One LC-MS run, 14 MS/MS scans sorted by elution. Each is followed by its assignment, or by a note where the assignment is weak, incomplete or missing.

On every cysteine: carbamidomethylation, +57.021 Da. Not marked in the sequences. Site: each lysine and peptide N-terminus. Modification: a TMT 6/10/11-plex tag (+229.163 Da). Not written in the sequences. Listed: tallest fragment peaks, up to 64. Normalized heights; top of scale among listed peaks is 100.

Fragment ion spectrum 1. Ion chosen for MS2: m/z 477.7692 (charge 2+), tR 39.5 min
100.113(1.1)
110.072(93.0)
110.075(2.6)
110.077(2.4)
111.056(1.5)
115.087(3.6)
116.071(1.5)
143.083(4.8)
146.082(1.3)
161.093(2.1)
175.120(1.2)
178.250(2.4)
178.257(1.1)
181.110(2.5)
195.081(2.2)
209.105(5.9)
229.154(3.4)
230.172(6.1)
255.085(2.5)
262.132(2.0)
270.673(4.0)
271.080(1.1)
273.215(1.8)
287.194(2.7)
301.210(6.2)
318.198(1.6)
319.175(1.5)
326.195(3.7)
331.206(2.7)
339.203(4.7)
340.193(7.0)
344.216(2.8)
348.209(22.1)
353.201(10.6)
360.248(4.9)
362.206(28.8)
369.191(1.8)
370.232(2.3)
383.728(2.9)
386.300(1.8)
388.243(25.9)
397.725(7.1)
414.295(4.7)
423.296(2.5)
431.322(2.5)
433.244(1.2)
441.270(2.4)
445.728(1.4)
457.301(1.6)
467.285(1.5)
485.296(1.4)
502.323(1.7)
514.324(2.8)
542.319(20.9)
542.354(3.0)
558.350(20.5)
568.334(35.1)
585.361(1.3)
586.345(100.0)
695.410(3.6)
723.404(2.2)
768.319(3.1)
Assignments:
y_2 +AA: 161.09
y_4 +HA: 369.19
b_1 +G: 287.19
b_2 +T: 388.24
b_3 +P: 485.30
b_4 +T: 586.35
b_5 +H: 723.40
b_5^2+: 362.21
b_6^2+ +A: 397.73
b_7^2+ +A: 433.24
y_2-18: 143.08
b_2-18: 370.23
b_3-18: 467.29
b_4-18: 568.33
b_5-18^2+: 353.20
a_2: 360.25
a_3: 457.30
a_4: 558.35
a_5: 695.41
internal HA-28: 181.11
internal HA: 209.11
imm. H: 110.07
cleaved tag: 230.17
Top hit: GTPTHAAA 0.99
Theoretical neutral mass: 953.5133 Da; Order taken from the database: none

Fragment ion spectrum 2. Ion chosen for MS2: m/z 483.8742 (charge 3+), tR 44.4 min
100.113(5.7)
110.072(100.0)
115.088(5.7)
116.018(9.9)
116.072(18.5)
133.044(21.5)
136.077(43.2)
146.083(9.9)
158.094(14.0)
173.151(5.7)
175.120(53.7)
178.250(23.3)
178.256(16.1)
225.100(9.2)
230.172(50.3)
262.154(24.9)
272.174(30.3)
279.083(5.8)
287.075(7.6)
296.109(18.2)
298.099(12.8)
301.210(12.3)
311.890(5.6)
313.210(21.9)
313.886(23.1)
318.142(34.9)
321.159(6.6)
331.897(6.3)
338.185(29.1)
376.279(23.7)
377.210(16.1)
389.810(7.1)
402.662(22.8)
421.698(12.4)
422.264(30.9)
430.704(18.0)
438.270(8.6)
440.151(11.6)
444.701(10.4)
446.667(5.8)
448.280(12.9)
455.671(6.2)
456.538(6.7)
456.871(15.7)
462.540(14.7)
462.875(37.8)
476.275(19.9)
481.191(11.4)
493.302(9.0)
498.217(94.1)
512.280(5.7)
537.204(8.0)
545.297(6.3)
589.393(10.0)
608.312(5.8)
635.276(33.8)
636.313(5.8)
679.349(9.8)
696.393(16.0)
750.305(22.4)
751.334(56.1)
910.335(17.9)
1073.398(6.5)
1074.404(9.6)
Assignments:
y_1 +R: 175.12
y_2 +Y: 338.19
y_3 +C: 498.22
y_4 +H: 635.28
y_4^2+: 318.14
y_5 +D: 750.31
y_6 +C: 910.34
y_6^2+: 455.67
y_7 +Y: 1073.40
y_7^2+: 537.20
b_1 +M[+15.9949]: 377.21
y_1-17: 158.09
y_2-17: 321.16
y_3-17: 481.19
y_6-18^2+: 446.67
b_2-64: 476.28
b_4-64: 751.33
a_2: 512.28
prec-64^3+: 462.54
internal HC: 298.10
imm. H: 110.07
imm. C(cam): 133.04
imm. Y: 136.08
cleaved tag: 230.17
Top hit: M[+15.9949]YCDHCYR 0.99
Theoretical neutral mass: 1448.5838 Da; Order taken from the database: none

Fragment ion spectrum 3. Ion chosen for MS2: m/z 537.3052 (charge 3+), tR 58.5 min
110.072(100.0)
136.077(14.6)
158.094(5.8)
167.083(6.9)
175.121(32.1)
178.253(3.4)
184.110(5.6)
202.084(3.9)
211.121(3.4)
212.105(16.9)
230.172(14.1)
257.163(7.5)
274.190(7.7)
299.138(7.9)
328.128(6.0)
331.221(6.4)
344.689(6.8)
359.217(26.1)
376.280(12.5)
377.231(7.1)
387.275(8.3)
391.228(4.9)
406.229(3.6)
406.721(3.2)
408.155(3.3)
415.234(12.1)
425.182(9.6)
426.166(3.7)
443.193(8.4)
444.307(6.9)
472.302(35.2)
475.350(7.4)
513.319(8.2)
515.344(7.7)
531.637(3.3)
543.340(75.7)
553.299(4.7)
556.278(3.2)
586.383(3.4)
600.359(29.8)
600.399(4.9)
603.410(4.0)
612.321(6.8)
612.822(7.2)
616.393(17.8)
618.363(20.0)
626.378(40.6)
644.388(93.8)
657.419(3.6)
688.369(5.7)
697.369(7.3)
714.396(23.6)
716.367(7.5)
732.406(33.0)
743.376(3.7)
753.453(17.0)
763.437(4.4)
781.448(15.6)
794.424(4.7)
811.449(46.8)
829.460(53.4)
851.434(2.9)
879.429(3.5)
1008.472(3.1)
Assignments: no ion series assigned
Top hit: none found

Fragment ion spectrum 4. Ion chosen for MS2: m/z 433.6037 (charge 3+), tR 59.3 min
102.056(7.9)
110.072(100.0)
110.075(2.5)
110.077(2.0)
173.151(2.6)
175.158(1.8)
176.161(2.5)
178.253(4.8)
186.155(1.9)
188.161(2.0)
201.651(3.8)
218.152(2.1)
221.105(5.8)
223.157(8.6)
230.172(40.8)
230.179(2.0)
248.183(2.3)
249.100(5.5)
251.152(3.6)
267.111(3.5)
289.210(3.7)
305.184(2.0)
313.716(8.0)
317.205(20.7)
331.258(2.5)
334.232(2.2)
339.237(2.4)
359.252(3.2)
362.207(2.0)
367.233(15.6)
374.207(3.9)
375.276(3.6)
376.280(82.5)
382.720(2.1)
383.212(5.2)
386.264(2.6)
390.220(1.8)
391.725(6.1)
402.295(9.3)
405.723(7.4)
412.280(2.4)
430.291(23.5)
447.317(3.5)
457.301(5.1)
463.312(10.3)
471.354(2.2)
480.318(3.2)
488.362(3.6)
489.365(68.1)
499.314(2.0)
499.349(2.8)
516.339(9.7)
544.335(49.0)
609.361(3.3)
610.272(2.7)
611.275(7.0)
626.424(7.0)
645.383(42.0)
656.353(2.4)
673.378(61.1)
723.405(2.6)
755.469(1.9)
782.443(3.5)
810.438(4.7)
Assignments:
y_1 +K: 376.28
y_2 +I: 489.37
y_3 +H: 626.42
y_3^2+: 313.72
y_4 +E: 755.47
b_1 +S: 317.21
b_2 +I: 430.29
b_3 +N: 544.34
b_4 +E: 673.38
b_5 +H: 810.44
b_5^2+: 405.72
y_1-17: 359.25
y_2-18: 471.35
b_2-18: 412.28
b_4-17: 656.35
a_1: 289.21
a_2: 402.30
a_3: 516.34
a_4: 645.38
a_5: 782.44
internal HI-28: 223.16
internal EH-18: 249.10
internal HI: 251.15
internal EH: 267.11
imm. E: 102.06
imm. H: 110.07
cleaved tag: 230.17
Top hit: SINEHIK 0.99
Theoretical neutral mass: 1297.7760 Da; Order taken from the database: none

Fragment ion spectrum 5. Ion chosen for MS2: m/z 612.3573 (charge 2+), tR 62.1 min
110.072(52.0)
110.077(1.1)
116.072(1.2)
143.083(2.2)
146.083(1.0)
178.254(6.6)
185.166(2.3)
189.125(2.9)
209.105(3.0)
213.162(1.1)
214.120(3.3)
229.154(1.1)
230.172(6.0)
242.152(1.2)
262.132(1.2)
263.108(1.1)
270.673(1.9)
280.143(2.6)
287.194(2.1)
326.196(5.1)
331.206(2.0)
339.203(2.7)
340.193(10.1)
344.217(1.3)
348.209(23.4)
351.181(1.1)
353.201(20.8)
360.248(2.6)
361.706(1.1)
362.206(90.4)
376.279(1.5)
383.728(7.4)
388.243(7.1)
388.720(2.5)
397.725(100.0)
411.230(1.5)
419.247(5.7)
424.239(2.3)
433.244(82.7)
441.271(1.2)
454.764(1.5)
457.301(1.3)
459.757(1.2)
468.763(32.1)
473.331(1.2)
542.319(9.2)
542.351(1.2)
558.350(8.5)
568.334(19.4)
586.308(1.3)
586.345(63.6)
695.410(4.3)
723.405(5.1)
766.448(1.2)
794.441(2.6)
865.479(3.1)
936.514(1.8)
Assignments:
y_2 +IG: 189.13
b_1 +G: 287.19
b_2 +T: 388.24
b_4 +PT: 586.35
b_5 +H: 723.41
b_5^2+: 362.21
b_6 +A: 794.44
b_6^2+: 397.73
b_7 +A: 865.48
b_7^2+: 433.24
b_8 +A: 936.51
b_8^2+: 468.76
b_4-18: 568.33
b_5-18^2+: 353.20
b_6-18^2+: 388.72
b_7-18^2+: 424.24
b_8-18^2+: 459.76
a_2: 360.25
a_3: 457.30
a_4: 558.35
a_5: 695.41
a_6: 766.45
internal AA: 143.08
internal VI-28: 185.17
internal HA: 209.11
internal VI: 213.16
internal AAA: 214.12
internal AAV: 242.15
internal HAA: 280.14
internal HAAA: 351.18
imm. H: 110.07
cleaved tag: 230.17
Top hit: GTPTHAAAVIG 0.99
Theoretical neutral mass: 1222.6873 Da; Order taken from the database: P3-T4, I10-G11

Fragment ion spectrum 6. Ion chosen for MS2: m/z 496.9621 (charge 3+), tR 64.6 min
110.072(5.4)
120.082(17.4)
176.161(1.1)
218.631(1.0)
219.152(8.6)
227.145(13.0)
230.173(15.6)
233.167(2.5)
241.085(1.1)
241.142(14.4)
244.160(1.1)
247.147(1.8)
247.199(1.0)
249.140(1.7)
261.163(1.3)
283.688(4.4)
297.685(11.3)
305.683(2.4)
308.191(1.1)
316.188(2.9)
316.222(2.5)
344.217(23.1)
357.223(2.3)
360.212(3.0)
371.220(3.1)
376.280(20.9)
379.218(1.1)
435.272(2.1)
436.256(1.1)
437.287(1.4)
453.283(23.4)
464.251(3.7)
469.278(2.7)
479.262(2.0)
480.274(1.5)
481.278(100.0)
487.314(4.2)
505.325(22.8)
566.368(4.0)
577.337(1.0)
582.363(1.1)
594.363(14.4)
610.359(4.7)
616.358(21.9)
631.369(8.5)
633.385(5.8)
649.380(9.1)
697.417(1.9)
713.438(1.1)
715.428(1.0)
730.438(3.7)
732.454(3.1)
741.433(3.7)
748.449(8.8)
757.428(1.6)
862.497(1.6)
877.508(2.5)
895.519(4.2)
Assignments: no ion series assigned
Top hit: unidentified

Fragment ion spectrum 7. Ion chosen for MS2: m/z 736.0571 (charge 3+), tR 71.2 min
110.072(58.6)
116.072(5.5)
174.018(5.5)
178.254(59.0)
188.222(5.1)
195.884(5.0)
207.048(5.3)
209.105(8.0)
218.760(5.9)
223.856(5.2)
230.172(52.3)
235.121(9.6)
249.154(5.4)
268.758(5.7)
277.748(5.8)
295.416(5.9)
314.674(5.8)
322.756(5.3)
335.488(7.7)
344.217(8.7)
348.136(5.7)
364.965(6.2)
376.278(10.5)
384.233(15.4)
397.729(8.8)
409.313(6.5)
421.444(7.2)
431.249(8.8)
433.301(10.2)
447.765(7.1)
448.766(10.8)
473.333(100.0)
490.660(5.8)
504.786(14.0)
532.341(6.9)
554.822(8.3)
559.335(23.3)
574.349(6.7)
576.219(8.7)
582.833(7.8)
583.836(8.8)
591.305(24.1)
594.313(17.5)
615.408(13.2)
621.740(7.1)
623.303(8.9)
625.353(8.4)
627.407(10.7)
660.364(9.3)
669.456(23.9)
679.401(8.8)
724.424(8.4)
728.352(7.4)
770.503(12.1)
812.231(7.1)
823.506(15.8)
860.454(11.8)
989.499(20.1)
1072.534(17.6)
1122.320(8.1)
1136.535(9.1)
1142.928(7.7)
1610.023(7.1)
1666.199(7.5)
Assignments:
y_1 +K: 376.28
y_2 +P: 473.33
y_4 +PV: 669.46
y_5 +T: 770.50
b_1 +N: 344.22
b_2 +S: 431.25
b_3 +Y: 594.31
b_5 +IH[+15.9949]: 860.45
b_6 +E: 989.50
b_7 +M[+15.9949]: 1136.54
b_7-64: 1072.53
imm. H: 110.07
cleaved tag: 230.17
Top hit: NSYIH[+15.9949]EM[+15.9949]HYTPVPK 0.70

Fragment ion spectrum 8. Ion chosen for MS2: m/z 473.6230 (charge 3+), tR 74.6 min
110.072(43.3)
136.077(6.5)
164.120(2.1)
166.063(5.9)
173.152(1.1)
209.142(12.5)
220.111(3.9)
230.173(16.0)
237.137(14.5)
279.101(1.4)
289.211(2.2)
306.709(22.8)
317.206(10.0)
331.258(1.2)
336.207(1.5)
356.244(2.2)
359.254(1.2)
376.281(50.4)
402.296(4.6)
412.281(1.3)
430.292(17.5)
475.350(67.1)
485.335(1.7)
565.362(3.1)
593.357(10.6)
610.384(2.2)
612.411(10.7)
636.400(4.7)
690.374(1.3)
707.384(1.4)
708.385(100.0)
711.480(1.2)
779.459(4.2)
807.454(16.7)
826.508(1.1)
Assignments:
y_1 +K: 376.28
y_2 +V: 475.35
y_3 +H: 612.41
y_3^2+: 306.71
y_4 +V: 711.48
y_4^2+: 356.24
y_5 +D: 826.51
b_1 +S: 317.21
b_2 +L: 430.29
b_3 +Y: 593.36
b_4 +D: 708.39
b_5 +V: 807.45
y_1-17: 359.25
b_2-18: 412.28
b_4-18: 690.37
a_1: 289.21
a_2: 402.30
a_3: 565.36
a_5: 779.46
internal VH-28: 209.14
internal VH: 237.14
internal YD: 279.10
internal VHV: 336.21
imm. H: 110.07
imm. Y: 136.08
cleaved tag: 230.17
Top hit: SLYDVHVK 0.99
Theoretical neutral mass: 1417.8335 Da; Order taken from the database: none

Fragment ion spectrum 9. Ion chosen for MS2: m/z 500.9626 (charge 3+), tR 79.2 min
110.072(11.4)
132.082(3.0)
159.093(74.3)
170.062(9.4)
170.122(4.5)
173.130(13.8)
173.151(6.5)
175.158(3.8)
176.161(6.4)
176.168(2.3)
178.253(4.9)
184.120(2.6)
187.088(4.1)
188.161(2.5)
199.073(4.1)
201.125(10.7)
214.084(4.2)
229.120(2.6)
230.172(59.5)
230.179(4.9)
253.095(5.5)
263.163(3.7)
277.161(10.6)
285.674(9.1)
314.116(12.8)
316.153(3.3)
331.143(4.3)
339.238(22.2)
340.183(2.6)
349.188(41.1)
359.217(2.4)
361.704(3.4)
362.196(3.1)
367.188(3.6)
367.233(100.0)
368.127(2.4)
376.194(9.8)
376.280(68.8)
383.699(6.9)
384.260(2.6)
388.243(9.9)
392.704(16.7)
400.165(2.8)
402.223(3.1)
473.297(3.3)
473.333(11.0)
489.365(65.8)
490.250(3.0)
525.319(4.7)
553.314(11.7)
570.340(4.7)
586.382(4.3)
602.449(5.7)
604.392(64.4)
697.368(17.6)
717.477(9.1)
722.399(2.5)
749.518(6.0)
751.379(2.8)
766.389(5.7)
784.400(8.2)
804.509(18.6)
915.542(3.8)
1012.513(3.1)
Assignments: no ion series assigned
Top hit: no reliable match

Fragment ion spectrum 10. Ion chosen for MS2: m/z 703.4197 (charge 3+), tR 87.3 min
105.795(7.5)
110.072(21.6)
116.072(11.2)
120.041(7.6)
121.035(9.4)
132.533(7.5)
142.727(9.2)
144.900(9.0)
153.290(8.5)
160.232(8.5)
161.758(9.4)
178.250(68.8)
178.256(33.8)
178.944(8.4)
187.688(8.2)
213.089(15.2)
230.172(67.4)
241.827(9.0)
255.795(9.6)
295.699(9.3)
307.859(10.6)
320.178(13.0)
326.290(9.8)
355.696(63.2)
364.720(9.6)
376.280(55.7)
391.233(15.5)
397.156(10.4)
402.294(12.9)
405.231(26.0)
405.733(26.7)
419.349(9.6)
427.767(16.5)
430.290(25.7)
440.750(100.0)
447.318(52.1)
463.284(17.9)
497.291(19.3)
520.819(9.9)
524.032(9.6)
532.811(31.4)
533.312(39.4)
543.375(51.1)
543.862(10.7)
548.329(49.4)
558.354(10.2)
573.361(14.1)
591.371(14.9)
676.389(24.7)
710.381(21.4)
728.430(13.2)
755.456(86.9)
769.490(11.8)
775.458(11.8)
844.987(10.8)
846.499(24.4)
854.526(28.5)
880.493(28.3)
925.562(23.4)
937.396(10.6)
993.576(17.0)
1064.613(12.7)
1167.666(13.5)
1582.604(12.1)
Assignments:
y_1 +K: 376.28
y_3 +GD: 548.33
y_4 +Q: 676.39
y_5 +V: 775.46
y_6 +A: 846.50
b_4^2+: 320.18
b_5 +A: 710.38
b_5^2+: 355.70
b_6^2+ +V: 405.23
b_7 +A: 880.49
b_7^2+: 440.75
b_8 +I: 993.58
b_8^2+: 497.29
b_9 +A: 1064.61
b_9^2+: 532.81
imm. H: 110.07
cleaved tag: 230.17
b_6^2+ M+1: 405.73
b_9^2+ M+1: 533.31
Top hit: HGTNAVAIAVVAVQGDK 0.99
Theoretical neutral mass: 2107.2155 Da; Order taken from the database: H1-N4, G15-D16

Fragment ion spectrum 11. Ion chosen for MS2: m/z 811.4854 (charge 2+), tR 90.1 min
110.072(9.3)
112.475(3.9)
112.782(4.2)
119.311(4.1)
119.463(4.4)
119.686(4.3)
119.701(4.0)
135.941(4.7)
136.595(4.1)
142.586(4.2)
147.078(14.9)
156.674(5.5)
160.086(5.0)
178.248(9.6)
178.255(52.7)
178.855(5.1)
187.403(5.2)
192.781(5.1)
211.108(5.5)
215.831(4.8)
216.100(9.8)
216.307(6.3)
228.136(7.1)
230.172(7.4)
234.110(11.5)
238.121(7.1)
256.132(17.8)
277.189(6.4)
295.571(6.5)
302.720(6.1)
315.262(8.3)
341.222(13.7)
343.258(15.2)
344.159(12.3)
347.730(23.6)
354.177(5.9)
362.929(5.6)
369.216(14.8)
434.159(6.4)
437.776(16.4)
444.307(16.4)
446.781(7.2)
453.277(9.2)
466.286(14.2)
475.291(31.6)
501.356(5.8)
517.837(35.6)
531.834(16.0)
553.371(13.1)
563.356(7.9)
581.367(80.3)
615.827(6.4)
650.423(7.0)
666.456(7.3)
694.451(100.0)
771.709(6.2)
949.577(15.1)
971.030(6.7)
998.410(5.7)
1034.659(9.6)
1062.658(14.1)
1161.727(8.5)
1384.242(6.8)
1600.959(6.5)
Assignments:
y_1 +Q: 147.08
y_2 +S: 234.11
b_1 +I: 343.26
b_2 +T: 444.31
b_3 +H: 581.37
b_4 +L: 694.45
b_6^2+ +PT: 446.78
b_7 +G: 949.58
b_7^2+: 475.29
b_8 +I: 1062.66
b_8^2+: 531.83
b_9 +V: 1161.73
y_2-18: 216.10
y_3-18: 344.16
b_3-18: 563.36
b_6-18^2+: 437.78
b_7-18^2+: 466.29
a_1: 315.26
a_3: 553.37
a_4: 666.46
a_8: 1034.66
internal VQ: 228.14
internal PTG-18: 238.12
internal PTG: 256.13
internal LPTG: 369.22
imm. H: 110.07
cleaved tag: 230.17
Top hit: ITHLPTGIVVQSQ 0.99
Theoretical neutral mass: 1620.9402 Da; Order taken from the database: P5-T6, V10-Q11

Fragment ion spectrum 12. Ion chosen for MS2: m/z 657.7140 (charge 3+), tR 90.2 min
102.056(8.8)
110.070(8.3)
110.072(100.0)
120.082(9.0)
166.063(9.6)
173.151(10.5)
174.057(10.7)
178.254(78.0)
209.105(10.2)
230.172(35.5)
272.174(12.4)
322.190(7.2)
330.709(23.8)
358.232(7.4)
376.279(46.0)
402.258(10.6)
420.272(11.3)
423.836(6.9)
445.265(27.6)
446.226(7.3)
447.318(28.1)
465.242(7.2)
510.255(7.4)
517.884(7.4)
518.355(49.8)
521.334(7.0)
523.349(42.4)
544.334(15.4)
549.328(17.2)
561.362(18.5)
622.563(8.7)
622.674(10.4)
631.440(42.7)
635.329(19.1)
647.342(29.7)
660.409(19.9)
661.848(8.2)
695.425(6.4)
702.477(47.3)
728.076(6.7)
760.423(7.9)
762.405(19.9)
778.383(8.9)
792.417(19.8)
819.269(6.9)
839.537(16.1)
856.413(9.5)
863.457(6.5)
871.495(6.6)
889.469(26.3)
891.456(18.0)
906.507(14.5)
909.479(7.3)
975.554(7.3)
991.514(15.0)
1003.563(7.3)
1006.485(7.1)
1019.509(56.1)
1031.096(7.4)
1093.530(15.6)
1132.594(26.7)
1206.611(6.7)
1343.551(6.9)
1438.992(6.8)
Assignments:
y_1 +K: 376.28
y_2 +A: 447.32
y_3 +A: 518.36
y_4 +L: 631.44
y_5 +A: 702.48
y_6 +H: 839.54
y_6^2+: 420.27
b_1 +Q: 358.23
b_2 +S: 445.27
b_3 +V: 544.33
b_4 +W[+31.9898]: 762.41
b_5 +E: 891.46
b_6 +Q: 1019.51
b_7 +I: 1132.59
b_8^2+ +H: 635.33
b_9-18^2+: 661.85
a_5: 863.46
a_6: 991.51
internal HA: 209.11
internal IHA: 322.19
imm. E: 102.06
imm. H: 110.07
cleaved tag: 230.17
Top hit: QSVW[+31.9898]EQIHALAAK 0.90
Theoretical neutral mass: 1970.0991 Da; Order taken from the database: none

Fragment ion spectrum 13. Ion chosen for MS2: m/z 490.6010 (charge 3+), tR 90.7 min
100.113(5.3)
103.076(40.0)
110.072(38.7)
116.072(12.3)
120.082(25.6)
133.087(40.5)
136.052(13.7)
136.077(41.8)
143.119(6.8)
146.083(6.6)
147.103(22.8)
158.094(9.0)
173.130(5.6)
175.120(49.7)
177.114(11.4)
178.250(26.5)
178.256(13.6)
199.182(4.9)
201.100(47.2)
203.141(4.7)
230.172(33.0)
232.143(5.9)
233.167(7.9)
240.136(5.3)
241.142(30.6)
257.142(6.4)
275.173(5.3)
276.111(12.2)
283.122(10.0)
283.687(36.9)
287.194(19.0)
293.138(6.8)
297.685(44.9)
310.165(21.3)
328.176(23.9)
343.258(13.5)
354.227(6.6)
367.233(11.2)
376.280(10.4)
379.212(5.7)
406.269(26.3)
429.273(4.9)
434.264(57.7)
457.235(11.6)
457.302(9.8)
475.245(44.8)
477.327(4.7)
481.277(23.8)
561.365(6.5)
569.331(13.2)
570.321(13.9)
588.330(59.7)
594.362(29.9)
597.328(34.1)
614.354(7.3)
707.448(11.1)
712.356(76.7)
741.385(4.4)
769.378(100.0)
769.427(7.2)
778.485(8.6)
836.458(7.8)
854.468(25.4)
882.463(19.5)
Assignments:
y_1 +R: 175.12
y_2 +H[+15.9949]: 328.18
y_3 +F: 475.25
y_4 +I: 588.33
b_1 +G: 287.19
b_2 +F: 434.26
b_3 +Y: 597.33
b_4 +D: 712.36
b_5 +G: 769.38
b_6 +I: 882.46
y_1-17: 158.09
y_2-18: 310.17
y_3-18: 457.24
y_4-18: 570.32
a_2: 406.27
a_3: 569.33
a_5: 741.39
a_6: 854.47
imm. H: 110.07
imm. F: 120.08
imm. Y: 136.08
cleaved tag: 230.17
Top hit: GFYDGIIFH[+15.9949]R 0.90
Theoretical neutral mass: 1468.7666 Da; Order taken from the database: none

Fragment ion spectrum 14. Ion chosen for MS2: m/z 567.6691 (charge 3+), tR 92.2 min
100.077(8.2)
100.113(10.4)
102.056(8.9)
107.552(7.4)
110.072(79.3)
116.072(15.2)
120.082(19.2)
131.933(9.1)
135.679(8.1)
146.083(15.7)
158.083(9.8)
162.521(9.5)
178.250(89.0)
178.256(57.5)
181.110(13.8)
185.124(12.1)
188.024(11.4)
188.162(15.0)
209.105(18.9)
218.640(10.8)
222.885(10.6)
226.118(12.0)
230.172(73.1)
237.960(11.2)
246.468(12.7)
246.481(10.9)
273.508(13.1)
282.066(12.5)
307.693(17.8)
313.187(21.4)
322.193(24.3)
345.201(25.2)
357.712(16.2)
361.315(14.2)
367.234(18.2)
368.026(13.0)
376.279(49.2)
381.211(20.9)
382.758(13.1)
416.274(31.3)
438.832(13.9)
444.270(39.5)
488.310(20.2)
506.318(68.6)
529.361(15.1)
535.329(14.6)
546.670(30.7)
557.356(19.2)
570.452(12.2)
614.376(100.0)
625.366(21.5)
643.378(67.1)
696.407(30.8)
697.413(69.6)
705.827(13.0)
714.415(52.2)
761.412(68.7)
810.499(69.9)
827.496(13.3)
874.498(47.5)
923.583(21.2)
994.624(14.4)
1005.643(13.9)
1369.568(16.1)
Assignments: no ion series assigned
Top hit: no confident match

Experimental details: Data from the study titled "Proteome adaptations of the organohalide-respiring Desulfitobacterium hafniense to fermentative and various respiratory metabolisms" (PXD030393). Source organism: Desulfitobacterium hafniense DCB-2. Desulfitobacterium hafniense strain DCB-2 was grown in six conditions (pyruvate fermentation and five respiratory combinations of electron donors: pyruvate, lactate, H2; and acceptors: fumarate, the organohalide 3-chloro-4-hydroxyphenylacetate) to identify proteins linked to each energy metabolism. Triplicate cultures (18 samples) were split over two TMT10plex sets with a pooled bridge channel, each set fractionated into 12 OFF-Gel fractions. The sample: strain: DCB-2; material: cells; extract: OFF-Gel peptide fraction; fraction: 09. Enzyme used for proteolysis: trypsin. Data were collected with HCD fragmentation on Orbitrap Fusion Lumos.